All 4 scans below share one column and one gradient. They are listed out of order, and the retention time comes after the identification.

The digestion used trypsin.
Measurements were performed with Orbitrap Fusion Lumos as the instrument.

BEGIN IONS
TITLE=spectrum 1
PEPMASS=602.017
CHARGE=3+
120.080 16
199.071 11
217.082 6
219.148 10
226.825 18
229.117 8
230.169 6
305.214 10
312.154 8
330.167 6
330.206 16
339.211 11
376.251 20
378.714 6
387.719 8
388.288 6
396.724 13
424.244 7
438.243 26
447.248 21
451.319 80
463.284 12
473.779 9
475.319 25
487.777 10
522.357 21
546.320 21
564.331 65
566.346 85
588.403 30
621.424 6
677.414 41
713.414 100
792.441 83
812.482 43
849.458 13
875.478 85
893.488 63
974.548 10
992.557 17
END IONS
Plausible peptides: {"[+304.2071]-ASTLDTVVFDK[+304.2071]": 0.99}
Fragment matches: 120.080 is F immonium | 199.071 is int DT-H2O | 217.082 is int DT | 229.117 is int LD | 305.214 is cleaved tag | 312.154 is int TLD-H2O | 330.167 is int TLD | 376.251 is b1 | 451.319 is y1 | 463.284 is b2 | 546.320 is b3-H2O | 564.331 is b3 | 566.346 is y2 | 677.414 is b4 | 713.414 is y3 | 792.441 is b5 | 812.482 is y4 | 875.478 is b6-H2O | 893.488 is b6 | 974.548 is b7-H2O | 992.557 is b7
Recorded at 76.2 min

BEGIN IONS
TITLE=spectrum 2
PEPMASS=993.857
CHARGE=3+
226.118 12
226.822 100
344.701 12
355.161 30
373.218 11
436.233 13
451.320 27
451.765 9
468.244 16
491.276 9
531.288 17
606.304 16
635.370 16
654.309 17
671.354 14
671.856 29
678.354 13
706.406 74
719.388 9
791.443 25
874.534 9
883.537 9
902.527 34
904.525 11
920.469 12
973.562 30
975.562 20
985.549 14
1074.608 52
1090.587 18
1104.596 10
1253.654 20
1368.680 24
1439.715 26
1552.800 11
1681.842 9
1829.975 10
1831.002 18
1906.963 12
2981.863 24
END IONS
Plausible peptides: {"[+304.2071]-TQTAPVATPQELANYDAIIFGTPTR": 0.90}
Fragment matches: 226.118 is int PQ | 355.161 is int PQE | 373.218 is y3 | 468.244 is int PQEL | 531.288 is y5 | 635.370 is b3 | 678.354 is y6 | 706.406 is b4 | 791.443 is y7 | 874.534 is a6 | 902.527 is b6 | 904.525 is y8 | 973.562 is b7 | 975.562 is y9 | 1074.608 is b8 | 1090.587 is y10 | 1253.654 is y11
Recorded at 87.1 min

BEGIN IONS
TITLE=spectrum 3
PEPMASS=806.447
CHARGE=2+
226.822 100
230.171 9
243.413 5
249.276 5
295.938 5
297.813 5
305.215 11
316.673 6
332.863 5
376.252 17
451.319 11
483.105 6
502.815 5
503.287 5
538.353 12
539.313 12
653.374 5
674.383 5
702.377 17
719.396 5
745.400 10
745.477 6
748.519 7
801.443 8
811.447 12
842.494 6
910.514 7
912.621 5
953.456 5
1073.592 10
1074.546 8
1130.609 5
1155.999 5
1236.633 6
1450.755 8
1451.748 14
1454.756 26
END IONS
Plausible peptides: {"[+304.2071]-AYYVGTDSK[+304.2071]": 0.99}
Fragment matches: 305.215 is cleaved tag | 376.252 is b1 | 451.319 is y1 | 538.353 is y2 | 539.313 is b2 | 653.374 is y3 | 674.383 is a3 | 702.377 is b3 | 801.443 is b4 | 811.447 is y5 | 910.514 is y6 | 1073.592 is y7 | 1074.546 is b7 | 1236.633 is y8
Recorded at 52.5 min

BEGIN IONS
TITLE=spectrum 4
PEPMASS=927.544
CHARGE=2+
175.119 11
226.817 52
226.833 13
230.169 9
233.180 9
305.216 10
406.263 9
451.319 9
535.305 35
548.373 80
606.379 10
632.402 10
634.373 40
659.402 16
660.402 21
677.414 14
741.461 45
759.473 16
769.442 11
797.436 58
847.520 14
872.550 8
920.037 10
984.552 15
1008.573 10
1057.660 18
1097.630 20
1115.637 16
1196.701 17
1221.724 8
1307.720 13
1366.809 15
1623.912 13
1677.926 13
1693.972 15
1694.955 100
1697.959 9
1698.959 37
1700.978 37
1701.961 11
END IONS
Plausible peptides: {"[+304.2071]-TEVYPIGIEPK[+304.2071]": 0.99}
Fragment matches: 305.216 is cleaved tag | 406.263 is b1 | 451.319 is y1 | 535.305 is b2 | 548.373 is y2 | 606.379 is a3 | 634.373 is b3 | 659.402 is y3-H2O | 660.402 is y9++ | 677.414 is y3 | 769.442 is a4 | 797.436 is b4 | 847.520 is y5 | 1057.660 is y7
Recorded at 71.5 min